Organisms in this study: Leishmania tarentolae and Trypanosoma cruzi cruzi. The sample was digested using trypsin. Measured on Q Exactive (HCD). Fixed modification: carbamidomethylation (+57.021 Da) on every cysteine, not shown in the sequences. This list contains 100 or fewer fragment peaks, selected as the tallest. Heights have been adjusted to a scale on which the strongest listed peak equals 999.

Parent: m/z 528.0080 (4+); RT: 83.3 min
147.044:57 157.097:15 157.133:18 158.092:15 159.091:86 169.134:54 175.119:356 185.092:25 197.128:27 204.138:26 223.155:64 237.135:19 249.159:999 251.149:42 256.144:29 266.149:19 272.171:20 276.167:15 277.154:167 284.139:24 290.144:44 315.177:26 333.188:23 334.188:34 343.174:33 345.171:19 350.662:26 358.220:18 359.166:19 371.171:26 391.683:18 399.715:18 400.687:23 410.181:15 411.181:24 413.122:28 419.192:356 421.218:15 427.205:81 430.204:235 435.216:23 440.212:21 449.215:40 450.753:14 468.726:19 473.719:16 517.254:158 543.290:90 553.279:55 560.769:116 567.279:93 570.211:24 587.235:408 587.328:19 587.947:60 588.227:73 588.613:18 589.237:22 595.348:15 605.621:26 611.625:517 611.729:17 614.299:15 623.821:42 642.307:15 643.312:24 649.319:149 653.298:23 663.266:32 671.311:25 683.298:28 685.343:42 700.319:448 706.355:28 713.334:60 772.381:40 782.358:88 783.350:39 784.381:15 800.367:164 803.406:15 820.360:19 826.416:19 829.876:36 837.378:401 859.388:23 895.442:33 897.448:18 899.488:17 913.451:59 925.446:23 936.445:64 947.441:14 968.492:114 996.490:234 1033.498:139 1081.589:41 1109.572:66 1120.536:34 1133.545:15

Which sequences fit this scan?
#1 YLASRDPWSPVHICHDR (confidence 0.99)

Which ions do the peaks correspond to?
internal SP-CO (157.097), y_1-NH3 (158.092), imm W (159.091), internal PV-CO (169.134), y_1 (175.119), internal SP (185.092), internal PV (197.128), internal HI-CO (223.155), internal VH (237.135), a_2 (249.159), internal HI (251.149), internal PW-CO (256.144), b_2 (277.154), internal PW (284.139), y_2 (290.144), internal ASR (315.177), internal PVH (334.188), y_8+++ (345.171), y_5++ (350.662), internal SRD (359.166), internal PWS (371.171), y_3-NH3 (410.181), internal HIC (411.181), internal CHD (413.122), y_6++ (419.192), internal SPVH (421.218), y_3 (427.205), internal ASRD (430.204), y_7++ (468.726), y_8++ (517.254), y_9++ (560.769), y_4-NH3 (570.211), y_4 (587.235), y_14+++ (587.947), y_15+++ (611.625), y_16+++ (649.319), y_5-NH3 (683.298), y_5 (700.319), b_6 (706.355), b_7 (803.406), y_6 (837.378), y_7 (936.445), y_8 (1033.498), y_9 (1120.536)